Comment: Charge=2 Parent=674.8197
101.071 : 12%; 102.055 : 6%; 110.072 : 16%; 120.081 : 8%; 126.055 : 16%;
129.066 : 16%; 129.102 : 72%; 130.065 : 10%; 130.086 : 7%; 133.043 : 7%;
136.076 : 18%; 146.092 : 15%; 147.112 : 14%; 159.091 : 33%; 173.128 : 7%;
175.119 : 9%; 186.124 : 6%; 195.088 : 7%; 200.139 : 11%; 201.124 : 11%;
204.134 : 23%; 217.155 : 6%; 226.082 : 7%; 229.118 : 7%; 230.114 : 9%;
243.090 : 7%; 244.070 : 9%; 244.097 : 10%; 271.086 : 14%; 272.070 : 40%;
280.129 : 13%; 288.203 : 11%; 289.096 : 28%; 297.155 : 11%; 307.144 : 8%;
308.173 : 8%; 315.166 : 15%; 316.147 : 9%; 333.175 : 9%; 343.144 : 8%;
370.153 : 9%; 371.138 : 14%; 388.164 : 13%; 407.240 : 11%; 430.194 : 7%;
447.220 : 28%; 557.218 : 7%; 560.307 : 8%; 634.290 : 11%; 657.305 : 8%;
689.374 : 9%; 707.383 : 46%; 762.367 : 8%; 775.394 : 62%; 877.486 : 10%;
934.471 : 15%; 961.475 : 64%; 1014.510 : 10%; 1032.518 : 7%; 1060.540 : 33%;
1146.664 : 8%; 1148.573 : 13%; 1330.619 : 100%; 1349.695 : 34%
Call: QC[+57.0215]VWTNINEGK
Confidence: secure, 99%
Other candidates: none close
Formula: C57H89N17O19S; Calculated mass: 1347.6241 Da; Precursor error: +0.5 ppm; Bond coverage: 8 of 10; Observed mass: 1347.625 Da; Order not shown by the fragments: Q1-C2, T5-N6
Matched peaks: a1 (101.07); immonium E (102.06); y1-H2O (129.10); y1-NH3 (130.09); immonium C(cam) (133.04); y1 (147.11); immonium W (159.09); y2-H2O (186.12); y2 (204.13); b2-H2O (271.09); b2-NH3 (272.07); b2 (289.10); y3-H2O (315.17); y3-NH3 (316.15); y3 (333.18); b3-H2O (370.15); b3-NH3 (371.14); b3 (388.16); y4-NH3 (430.19); y4 (447.22); b4-NH3 (557.22); y5 (560.31); y7 (775.39); y8 (961.48); y9 (1060.54)

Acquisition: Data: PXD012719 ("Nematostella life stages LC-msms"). Species: Nematostella vectensis. Proteins were subjected to digestion with trypsin. Source instrument: Q Exactive. These are deconvoluted peaks, so an ion of higher charge, the precursor included, can appear at its 1+ m/z.